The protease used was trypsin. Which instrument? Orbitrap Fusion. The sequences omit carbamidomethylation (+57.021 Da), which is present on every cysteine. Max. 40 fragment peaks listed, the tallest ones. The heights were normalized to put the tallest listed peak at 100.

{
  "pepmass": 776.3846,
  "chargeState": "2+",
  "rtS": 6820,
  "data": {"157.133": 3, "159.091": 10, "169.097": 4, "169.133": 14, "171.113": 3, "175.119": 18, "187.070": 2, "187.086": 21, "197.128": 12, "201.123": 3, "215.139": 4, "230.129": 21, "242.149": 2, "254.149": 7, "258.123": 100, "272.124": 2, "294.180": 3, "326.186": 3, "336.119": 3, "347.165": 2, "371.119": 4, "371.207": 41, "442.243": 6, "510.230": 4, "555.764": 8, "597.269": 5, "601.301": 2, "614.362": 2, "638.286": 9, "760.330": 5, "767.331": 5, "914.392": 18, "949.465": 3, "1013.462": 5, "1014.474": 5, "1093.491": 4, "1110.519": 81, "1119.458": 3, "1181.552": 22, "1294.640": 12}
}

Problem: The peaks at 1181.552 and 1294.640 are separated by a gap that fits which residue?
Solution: Peak-to-peak difference 113.088; matches leucine or isoleucine (L/I), residue mass 113.084.

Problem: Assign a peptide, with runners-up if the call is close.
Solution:
- AWLAPVFEQYGDR (near certain)

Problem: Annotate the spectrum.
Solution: y1 175.119, y3 347.165, y4 510.230, y5 638.286, y6 767.331, y7 914.392, y8 1013.462, y9 1110.519, y9++ 555.764, y10 1181.552, y11 1294.640, b2 258.123, b3 371.207, b4 442.243, y9-NH3 1093.491, a2 230.129, int(AP) 169.097, int(PV-CO) 169.133, int(PV) 197.128, int(YGD) 336.119, int(PVFEQ) 601.301, immonium W 159.091

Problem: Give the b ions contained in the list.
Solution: b2, b3 and b4.